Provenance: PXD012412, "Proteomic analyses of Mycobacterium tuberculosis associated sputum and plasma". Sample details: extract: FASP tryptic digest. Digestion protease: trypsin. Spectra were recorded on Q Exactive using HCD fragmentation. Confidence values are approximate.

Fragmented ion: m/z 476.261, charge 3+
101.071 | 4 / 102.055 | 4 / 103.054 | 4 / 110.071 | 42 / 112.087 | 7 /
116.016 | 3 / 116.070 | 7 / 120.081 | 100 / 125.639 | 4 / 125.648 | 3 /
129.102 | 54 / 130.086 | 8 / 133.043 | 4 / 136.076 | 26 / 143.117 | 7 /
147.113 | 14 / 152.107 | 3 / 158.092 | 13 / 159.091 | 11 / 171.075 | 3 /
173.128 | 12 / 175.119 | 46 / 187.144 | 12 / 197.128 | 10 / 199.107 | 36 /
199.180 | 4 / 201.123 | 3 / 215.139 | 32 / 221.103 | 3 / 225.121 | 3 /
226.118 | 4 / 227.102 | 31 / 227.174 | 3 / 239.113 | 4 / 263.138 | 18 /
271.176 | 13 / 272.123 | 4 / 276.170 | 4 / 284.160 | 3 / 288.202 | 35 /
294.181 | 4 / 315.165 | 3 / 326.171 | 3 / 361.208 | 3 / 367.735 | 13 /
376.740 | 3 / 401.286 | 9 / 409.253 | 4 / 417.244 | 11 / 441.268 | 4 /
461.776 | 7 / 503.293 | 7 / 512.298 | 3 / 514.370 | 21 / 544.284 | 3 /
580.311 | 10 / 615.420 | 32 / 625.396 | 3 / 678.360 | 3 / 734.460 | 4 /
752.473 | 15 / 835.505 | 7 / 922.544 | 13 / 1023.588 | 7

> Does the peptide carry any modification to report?
Modified: yes (oxidation on M6).

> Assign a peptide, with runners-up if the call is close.
PELTSM[+15.9949]HTLLLR
ID confidence: very high, 99%

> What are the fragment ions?
102.055 imm. E; 110.071 imm. H; 112.087 imm. R-NH3; 158.092 y_1-NH3+; 175.119 y_1+; 199.107 a_2+; 227.102 b_2+; 271.176 y_2-NH3+; 288.202 y_2+; 367.735 y_6-H2O++; 376.740 y_6++; 401.286 y_3+; 514.370 y_4+; 615.420 y_5+; 734.460 y_6-H2O+; 752.473 y_6+; 922.544 y_8-CH4SO+; 1023.588 y_9-CH4SO+